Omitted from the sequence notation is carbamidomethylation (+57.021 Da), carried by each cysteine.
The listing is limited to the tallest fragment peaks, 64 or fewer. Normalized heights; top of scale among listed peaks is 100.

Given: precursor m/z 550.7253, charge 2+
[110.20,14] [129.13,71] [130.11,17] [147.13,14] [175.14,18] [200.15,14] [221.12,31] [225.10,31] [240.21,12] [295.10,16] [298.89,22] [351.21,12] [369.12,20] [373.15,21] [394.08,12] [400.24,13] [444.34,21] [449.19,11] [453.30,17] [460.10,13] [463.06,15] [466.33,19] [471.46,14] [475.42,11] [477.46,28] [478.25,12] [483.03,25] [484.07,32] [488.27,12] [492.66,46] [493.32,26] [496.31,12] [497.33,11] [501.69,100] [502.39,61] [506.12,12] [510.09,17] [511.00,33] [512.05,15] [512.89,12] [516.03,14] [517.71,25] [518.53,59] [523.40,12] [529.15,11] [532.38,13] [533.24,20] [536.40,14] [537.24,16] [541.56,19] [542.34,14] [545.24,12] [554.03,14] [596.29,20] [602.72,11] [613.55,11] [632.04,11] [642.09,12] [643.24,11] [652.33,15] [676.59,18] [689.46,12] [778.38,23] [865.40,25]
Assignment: HSGS(ph)WPGHR, probability 0.80 / HS(ph)GSWPGHR, probability 0.15
The peaks do not settle the modification site.
Protein match: Junctional cadherin 5-associated protein (JCAD, Q9P266); Species: Homo sapiens
Fragment ions for the leading candidate: 501.69: precursor-H3PO4^2+; 225.10: b2; 865.40: y8-H3PO4; 778.38: y7-H3PO4; 369.12: y3; 466.33: y4; 175.14: y1; 537.24: b5-H3PO4; 652.33: y5; 351.21: b4-H3PO4 or y3-H2O; 449.19: b4

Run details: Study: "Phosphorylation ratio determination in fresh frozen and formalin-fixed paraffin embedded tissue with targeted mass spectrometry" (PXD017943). The origin of the sample is Homo sapiens. Experimental condition: material: fresh frozen brain tissue; clinical group: normal brain. Source instrument: Orbitrap Fusion Lumos. Fragment tolerance: 0.5 m/z.